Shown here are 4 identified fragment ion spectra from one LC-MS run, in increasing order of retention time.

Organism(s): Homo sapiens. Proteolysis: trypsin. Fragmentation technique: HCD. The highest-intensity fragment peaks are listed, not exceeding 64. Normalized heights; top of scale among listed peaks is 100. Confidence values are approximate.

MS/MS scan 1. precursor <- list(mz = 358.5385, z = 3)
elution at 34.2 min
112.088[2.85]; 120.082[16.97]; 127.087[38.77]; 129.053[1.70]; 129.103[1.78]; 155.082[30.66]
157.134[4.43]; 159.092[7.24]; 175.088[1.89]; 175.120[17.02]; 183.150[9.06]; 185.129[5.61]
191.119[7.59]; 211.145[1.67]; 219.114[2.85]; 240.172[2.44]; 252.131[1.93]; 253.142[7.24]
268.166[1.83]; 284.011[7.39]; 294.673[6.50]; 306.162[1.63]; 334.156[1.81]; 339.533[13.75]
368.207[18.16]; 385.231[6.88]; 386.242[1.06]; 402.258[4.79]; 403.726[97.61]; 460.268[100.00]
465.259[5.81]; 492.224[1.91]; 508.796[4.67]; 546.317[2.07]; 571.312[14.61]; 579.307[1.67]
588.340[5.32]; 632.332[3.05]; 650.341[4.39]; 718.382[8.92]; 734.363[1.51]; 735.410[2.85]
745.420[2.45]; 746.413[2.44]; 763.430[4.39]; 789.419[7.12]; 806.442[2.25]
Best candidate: GPIAFWARR
Estimated confidence: very strong, 99%
Monoisotopic mass: 1072.5930 Da
Mass error: +0.6 ppm
Peak assignments: 112.09 = Imm-R-NH3 | 120.08 = Imm-F | 127.09 = a2 | 155.08 = b2 | 157.13 = int. IA-CO | 159.09 = Imm-W | 175.12 = y1 | 183.15 = int. PI-CO | 185.13 = int. IA | 191.12 = int. AF-CO | 211.15 = int. PI | 219.11 = int. AF | 240.17 = a3 | 268.17 = b3 | 294.67 = y4++ | 306.16 = int. FW-CO | 334.16 = int. FW | 339.53 = y8+++ | 368.21 = y5++ | 385.23 = y3-NH3 | 402.26 = y3 | 403.73 = y6++ | 460.27 = y7++ | 508.80 = y8++ | 571.31 = y4-NH3 | 588.34 = y4 | 718.38 = y5-NH3 | 735.41 = y5 | 789.42 = y6-NH3 | 806.44 = y6

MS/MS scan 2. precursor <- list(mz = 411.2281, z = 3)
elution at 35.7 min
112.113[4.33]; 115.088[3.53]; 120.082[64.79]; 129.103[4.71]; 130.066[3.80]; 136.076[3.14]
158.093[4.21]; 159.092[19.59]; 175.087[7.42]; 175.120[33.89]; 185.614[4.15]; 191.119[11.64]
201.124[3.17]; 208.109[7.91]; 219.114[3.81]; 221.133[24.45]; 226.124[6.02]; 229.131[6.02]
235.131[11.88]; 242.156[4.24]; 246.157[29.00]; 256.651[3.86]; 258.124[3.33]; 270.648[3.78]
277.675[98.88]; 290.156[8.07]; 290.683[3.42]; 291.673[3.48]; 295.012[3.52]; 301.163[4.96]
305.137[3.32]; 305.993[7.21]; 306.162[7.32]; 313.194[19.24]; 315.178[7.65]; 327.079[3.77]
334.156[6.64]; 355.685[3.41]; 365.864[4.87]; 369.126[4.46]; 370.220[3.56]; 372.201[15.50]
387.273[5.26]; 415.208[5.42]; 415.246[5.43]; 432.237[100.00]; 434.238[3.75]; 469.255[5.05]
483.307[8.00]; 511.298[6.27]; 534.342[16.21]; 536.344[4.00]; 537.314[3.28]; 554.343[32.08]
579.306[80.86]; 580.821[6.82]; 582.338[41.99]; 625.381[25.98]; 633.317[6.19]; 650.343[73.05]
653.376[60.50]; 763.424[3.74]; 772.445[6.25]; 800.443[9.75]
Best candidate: ASRGPIAFWAR
Estimated confidence: very strong, 99%
Monoisotopic mass: 1230.6622 Da
Mass error: +0.2 ppm
Peak assignments: 120.08 = Imm-F | 158.09 = b3++ | 159.09 = Imm-W | 175.12 = y1 | 191.12 = int. AF-CO | 208.11 = y3-NH3++ | 219.11 = int. AF | 226.12 = b5-H2O++ | 229.13 = y2-NH3 | 235.13 = b5++ | 246.16 = y2 | 258.12 = int. WA | 290.16 = y4++ | 291.67 = b6++ | 301.16 = int. SRG | 306.16 = int. FW-CO | 315.18 = b3 | 334.16 = int. FW | 372.20 = b4 | 415.21 = y3-NH3 | 432.24 = y3 | 469.26 = b5 | 554.34 = a6 | 579.31 = y4 | 580.82 = y10++ | 582.34 = b6 | 625.38 = a7 | 633.32 = y5-NH3 | 650.34 = y5 | 653.38 = b7 | 763.42 = y6 | 772.45 = a8 | 800.44 = b8

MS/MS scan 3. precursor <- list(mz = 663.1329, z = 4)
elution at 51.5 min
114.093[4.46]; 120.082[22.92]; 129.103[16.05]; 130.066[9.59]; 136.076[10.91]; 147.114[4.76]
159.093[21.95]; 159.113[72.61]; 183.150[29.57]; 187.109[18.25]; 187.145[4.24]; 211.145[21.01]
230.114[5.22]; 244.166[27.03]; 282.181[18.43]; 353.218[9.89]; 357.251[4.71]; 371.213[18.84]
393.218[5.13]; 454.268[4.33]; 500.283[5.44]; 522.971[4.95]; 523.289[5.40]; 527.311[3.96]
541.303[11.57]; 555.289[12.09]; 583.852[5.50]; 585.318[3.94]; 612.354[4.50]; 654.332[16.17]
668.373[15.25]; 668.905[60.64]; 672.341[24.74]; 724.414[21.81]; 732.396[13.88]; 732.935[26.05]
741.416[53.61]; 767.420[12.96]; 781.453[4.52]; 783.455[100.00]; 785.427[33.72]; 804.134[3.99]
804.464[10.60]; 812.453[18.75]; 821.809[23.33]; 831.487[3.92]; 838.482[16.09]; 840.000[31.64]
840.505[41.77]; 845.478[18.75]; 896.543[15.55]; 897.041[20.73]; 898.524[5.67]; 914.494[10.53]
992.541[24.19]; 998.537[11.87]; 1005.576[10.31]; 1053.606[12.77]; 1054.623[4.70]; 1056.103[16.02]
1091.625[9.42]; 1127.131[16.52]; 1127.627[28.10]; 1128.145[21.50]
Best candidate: SVPLAATSMLITQGLISKGILSSHPK
Estimated confidence: very strong, 99%
Monoisotopic mass: 2648.4935 Da
Mass error: +3.4 ppm
Peak assignments: 129.10 = y1-H2O | 147.11 = y1 | 159.11 = a2 | 183.15 = int. PL-CO | 187.11 = b2 | 211.15 = int. PL | 230.11 = int. TQ | 244.17 = y2 | 282.18 = int. PLA | 353.22 = int. PLAA | 454.27 = int. PLAAT | 527.31 = y10++ | 541.30 = int. PLAATS | 555.29 = y5 | 583.85 = y11++ | 668.37 = y6 | 668.91 = y13++ | 724.41 = y14-NH3++ | 732.94 = y14++ | 781.45 = y7 | 783.46 = y15++ | 821.81 = y24+++ | 831.49 = y16-NH3++ | 838.48 = y8 | 840.00 = y16++ | 840.51 = y16++ isotope | 896.54 = y17++ | 897.04 = y17++ isotope | 1005.58 = y19++ | 1053.61 = y10 | 1056.10 = y20++ | 1091.63 = b22++ | 1127.13 = y22++ | 1127.63 = y22++ isotope

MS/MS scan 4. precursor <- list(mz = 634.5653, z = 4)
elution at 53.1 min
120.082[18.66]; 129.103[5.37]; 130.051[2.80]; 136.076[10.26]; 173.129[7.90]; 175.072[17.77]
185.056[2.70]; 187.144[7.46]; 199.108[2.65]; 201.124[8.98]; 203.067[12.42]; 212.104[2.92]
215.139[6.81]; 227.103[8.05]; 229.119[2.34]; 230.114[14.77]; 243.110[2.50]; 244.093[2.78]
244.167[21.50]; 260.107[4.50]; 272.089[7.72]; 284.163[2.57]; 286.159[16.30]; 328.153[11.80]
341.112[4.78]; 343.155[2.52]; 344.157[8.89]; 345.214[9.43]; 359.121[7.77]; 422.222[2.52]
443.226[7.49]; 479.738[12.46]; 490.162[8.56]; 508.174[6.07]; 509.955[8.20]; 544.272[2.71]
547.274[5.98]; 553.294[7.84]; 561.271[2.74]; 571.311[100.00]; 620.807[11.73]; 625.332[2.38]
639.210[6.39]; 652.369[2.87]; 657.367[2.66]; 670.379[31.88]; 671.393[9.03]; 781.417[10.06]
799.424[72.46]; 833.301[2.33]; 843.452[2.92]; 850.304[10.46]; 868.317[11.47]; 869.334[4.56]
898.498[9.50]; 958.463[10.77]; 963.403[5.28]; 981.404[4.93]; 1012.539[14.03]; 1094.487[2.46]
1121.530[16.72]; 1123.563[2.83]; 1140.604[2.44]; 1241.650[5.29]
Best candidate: DSSSMMQTLLTVTQNVEVPETPK
Estimated confidence: very strong, 99%
Monoisotopic mass: 2534.2244 Da
Mass error: +3.0 ppm
Peak assignments: 129.10 = y1-H2O | 173.13 = int. TV-CO | 175.07 = a2 | 185.06 = b2-H2O | 187.14 = int. TL-CO | 199.11 = int. TP | 201.12 = int. TV | 203.07 = b2 | 212.10 = int. QT-H2O | 215.14 = int. TL | 227.10 = int. PE | 229.12 = y4-NH3++ | 230.11 = int. QT | 243.11 = int. QN | 244.17 = y2 | 260.11 = int. MQ | 272.09 = b3-H2O | 286.16 = y5++ | 328.15 = int. PET | 344.16 = int. TQN | 345.21 = y3 | 359.12 = b4-H2O | 443.23 = int. VTQN | 490.16 = b5-H2O | 508.17 = b5 | 553.29 = y5-H2O | 571.31 = y5 | 639.21 = b6 | 652.37 = y6-H2O | 670.38 = y6 | 781.42 = y7-H2O | 799.42 = y7 | 850.30 = b8-H2O | 868.32 = b8 | 898.50 = y8 | 963.40 = b9-H2O | 981.40 = b9 | 1012.54 = y9 | 1094.49 = b10 | 1123.56 = y20++ | 1140.60 = y10 | 1241.65 = y11